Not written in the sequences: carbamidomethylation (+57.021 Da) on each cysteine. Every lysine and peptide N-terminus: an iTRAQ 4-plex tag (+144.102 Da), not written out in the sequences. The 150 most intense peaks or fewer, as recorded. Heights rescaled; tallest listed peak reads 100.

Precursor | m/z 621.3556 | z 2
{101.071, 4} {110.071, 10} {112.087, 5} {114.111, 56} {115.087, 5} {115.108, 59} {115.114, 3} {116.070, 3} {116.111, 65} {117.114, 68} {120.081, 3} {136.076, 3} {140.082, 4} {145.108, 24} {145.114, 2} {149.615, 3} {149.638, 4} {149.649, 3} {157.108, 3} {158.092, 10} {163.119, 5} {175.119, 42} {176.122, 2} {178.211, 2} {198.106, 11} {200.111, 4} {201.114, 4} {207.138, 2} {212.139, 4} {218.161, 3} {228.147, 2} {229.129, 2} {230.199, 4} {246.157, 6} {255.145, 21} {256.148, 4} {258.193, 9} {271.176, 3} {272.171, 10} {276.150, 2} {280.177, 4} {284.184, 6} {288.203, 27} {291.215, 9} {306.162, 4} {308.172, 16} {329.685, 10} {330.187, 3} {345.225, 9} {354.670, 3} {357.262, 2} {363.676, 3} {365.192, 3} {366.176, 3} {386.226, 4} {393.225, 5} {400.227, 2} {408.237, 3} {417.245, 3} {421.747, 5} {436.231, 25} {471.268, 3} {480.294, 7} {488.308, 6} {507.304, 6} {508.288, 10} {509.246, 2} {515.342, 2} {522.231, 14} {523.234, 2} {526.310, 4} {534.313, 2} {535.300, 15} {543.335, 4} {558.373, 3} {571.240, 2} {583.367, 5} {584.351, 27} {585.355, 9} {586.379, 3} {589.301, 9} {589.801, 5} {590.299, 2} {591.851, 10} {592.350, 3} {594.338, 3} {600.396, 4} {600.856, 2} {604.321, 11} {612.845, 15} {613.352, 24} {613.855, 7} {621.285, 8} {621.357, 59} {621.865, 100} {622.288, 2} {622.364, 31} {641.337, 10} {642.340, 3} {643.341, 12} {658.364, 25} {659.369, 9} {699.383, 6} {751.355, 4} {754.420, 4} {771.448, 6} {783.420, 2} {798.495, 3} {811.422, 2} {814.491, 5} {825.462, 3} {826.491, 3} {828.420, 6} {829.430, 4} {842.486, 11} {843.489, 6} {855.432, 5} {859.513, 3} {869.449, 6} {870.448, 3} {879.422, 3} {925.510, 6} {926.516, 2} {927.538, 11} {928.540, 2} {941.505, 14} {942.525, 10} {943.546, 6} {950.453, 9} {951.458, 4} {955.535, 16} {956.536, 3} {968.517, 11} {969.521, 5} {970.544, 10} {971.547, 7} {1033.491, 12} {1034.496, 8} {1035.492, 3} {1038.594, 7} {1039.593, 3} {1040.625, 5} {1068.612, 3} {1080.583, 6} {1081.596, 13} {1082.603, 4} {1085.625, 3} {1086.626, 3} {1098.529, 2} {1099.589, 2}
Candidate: RIEDLAQPR
Certainty: very high, 99%
Calculated monoisotopic mass: 1240.7010 Da; Precursor mass error: -3.5 ppm; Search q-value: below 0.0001; Taxon: Mus musculus; Precursor neutral mass: 1240.697 Da; Order not fixed by the main ion series: none
Identified fragments: 175.12: y1, 272.17: y2, 400.23: y3, 471.27: y4, 584.35: y5, 699.38: y6, 828.42: y7, 941.51: y8, 543.34: b3, 658.36: b4, 329.69: b4^2+, 771.45: b5, 386.23: b5^2+, 842.49: b6, 421.75: b6^2+, 970.54: b7, 157.11: y1-H2O, 158.09: y1-NH3, 255.15: y2-NH3, 526.31: b3-NH3, 641.34: b4-NH3, 754.42: b5-NH3, 825.46: b6-NH3, 515.34: a3, 814.49: a6, 612.85: p-NH3^2+, 621.36: p^2+, 101.07: Imm-Q, 112.09: Imm-R-NH3, 145.11: whole tag, 114.11: tag reporter, 115.11: tag reporter, 115.11: tag reporter, 116.11: tag reporter, 117.11: tag reporter, 176.12: y1 iso1, 256.15: y2-NH3 iso1, 330.19: b4^2+ iso1, 585.36: y5 iso1, 642.34: b4-NH3 iso1, 659.37: b4 iso1, 829.43: y7 iso1, 843.49: b6 iso1, 971.55: b7 iso1

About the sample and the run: Sample origin: Mus musculus. Proteins were cut into peptides with trypsin. Mass spectrometer used: Q Exactive.